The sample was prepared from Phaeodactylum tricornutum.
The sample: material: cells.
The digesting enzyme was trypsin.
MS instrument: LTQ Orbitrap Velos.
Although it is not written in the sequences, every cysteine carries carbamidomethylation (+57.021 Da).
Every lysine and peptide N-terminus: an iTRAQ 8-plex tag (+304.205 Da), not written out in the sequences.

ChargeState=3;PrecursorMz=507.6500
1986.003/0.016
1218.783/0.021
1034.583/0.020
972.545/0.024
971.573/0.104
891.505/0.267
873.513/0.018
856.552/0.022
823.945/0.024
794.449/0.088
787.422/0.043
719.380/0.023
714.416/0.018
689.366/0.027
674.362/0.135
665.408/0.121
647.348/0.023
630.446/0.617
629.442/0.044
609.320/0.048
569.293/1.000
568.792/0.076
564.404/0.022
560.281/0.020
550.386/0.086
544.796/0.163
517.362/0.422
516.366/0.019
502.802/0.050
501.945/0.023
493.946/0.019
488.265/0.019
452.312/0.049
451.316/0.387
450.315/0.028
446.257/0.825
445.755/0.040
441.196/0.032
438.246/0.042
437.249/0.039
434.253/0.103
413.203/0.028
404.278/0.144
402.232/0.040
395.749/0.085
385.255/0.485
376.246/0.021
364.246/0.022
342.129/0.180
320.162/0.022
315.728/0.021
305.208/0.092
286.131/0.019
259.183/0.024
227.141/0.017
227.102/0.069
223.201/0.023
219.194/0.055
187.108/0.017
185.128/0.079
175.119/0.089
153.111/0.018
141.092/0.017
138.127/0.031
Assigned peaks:
- 451.316: y1 +K
- 550.386: y2 +V
- 665.408: y3 +D
- 794.449: y4 +E
- 891.505: y5 +P
- 446.257: y5^2+
- 502.802: y6^2+ +L
- 404.278: b1 +V
- 517.362: b2 +I
- 630.446: b3 +L
- 856.552: b5 +PE
- 971.573: b6 +D
- 437.249: y5-H2O^2+
- 227.102: int PE
- 342.129: int PED
- 441.196: int PEDV
Rank 1: VILPEDVK, probability 90%
Chemical formula: C56[13C]14H121N15[15N]2O19 | Calculated mass: 1519.9435 Da | Error: -10.1 ppm | Matched intensity: 51% | Backbone bonds with an ion: 7 of 7 | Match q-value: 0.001 | Protein match: Thioredoxin domain-containing protein (PHATRDRAFT_43106, B7FQM8) | Residues: 395-402 | Order not fixed by the main ion series: none